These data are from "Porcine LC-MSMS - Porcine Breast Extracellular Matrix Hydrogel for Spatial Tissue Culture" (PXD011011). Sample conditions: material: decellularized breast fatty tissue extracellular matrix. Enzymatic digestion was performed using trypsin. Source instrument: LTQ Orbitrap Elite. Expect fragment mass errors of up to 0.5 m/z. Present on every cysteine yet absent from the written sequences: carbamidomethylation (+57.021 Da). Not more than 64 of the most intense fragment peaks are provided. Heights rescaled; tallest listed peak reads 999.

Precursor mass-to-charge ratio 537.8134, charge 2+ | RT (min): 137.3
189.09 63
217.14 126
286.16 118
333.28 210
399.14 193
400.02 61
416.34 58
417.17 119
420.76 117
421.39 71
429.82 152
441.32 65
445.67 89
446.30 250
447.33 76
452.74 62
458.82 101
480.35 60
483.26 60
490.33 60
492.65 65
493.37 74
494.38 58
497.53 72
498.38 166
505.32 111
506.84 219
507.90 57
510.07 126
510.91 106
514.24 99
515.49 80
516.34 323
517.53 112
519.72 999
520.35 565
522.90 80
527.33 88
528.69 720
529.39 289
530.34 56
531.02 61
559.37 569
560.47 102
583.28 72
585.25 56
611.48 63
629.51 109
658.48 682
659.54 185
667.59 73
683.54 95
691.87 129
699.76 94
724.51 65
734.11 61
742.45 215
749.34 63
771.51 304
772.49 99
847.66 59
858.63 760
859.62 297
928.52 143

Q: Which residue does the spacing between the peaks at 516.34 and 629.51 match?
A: The match is leucine or isoleucine (L/I): gap 113.17, residue mass 113.08.

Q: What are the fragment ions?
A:
189.09	a2
217.14	b2
286.16	b3-H2O
333.28	y2
399.14	b4-H2O
400.02	b4-H2O 13C
417.17	b4
429.82	y7²⁺
446.30	y3
447.33	y3 13C
480.35	y8²⁺
516.34	b5
517.53	b5 13C
528.69	precursor-H2O²⁺
559.37	y4
560.47	y4 13C
611.48	b6-H2O
629.51	b6
658.48	y5
659.54	y5 13C
724.51	b7-H2O
742.45	b7
771.51	y6
772.49	y6 13C
858.63	y7
859.62	y7 13C
928.52	b8

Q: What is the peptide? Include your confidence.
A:
* DTSLVLLWK - high